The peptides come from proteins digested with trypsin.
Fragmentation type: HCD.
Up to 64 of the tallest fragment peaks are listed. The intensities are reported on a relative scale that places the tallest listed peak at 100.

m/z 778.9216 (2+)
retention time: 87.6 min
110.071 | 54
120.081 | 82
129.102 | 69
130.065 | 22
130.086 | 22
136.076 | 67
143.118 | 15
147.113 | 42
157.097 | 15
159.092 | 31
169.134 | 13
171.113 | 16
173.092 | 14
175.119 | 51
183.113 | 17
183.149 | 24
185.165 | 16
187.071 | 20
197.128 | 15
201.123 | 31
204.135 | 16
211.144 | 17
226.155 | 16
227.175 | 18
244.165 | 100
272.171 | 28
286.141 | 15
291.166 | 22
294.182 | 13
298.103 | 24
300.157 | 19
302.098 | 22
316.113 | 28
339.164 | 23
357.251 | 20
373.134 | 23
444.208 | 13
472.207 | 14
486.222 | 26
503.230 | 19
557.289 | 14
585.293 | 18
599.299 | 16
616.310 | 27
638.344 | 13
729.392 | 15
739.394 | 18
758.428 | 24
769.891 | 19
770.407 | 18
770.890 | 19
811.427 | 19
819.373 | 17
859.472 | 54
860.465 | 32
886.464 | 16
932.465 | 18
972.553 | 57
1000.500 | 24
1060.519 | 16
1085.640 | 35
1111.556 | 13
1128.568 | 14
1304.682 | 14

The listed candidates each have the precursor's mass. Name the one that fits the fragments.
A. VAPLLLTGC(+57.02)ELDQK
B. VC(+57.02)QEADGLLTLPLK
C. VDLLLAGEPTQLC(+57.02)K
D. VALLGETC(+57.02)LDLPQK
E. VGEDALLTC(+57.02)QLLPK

E, VGEDALLTC(+57.02)QLLPK.

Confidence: 99%
Annotation:
ion	m/z
a2	129.102
y1-NH3	130.086
y1	147.113
b2	157.097
y2-H2O	226.155
y2	244.165
b3	286.141
int(EDA-H2O)	298.103
int(DAL)	300.157
int(GED)	302.098
int(EDA)	316.113
y3	357.251
int(GEDA)	373.134
a5	444.208
b5	472.207
int(LTC(+57.02)Q)	503.230
b6	585.293
y13 2+	729.392
y6	758.428
precursor-NH3 2+	770.407
y7	859.472
y8	972.553
y9	1085.640